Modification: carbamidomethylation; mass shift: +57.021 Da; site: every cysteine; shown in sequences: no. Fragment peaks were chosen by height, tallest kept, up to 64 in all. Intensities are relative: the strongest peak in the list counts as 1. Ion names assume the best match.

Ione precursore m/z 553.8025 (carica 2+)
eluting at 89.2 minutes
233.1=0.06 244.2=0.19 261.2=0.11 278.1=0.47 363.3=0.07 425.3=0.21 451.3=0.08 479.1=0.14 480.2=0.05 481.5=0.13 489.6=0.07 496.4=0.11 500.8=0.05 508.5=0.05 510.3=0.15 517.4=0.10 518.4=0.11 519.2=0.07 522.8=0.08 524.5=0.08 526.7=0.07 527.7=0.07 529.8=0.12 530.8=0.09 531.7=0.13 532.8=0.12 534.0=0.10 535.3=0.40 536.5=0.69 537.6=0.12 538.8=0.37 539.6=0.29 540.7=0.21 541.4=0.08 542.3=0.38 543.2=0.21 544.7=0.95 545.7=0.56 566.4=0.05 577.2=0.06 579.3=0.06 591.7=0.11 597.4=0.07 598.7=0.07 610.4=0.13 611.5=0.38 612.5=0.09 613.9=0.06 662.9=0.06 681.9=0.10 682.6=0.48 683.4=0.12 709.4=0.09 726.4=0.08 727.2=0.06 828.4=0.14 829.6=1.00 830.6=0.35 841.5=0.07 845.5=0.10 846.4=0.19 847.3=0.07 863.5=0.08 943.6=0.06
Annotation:
829.6,y7
544.7,precursor-18^2
682.6,y6
278.1,b2
611.5,y5
830.6,y7 iso1
425.3,b3
510.3,y4
683.4,y6 iso1
496.4,b4
261.2,b2-17
612.5,y5 iso1
726.4,b6-18
597.4,b5
363.3,y3
579.3,b5-18
943.6,y8
Potential peptides: {"YNFATFLPK(+6.02)": 0.99}
Modifications: a heavy SILAC label on K9; Chemical formula: C49[13C]6H77N11O13; Monoisotopic mass: 1105.5904 Da; Precursor mass error: +0.1 ppm; Cleavages seen: 6 of 8; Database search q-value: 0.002; Source protein: Phospholipid-transporting ATPase DRS2 (DRS2, P39524); Position in protein: 208-216; Organism: Saccharomyces cerevisiae; Stretches of unproven order: L7-K9

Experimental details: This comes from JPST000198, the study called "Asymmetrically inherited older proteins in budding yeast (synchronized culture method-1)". The sample analysed here came from Saccharomyces cerevisiae. Digestion enzyme: trypsin. The instrument was LTQ Orbitrap. Expect fragment mass errors of up to 0.5 m/z.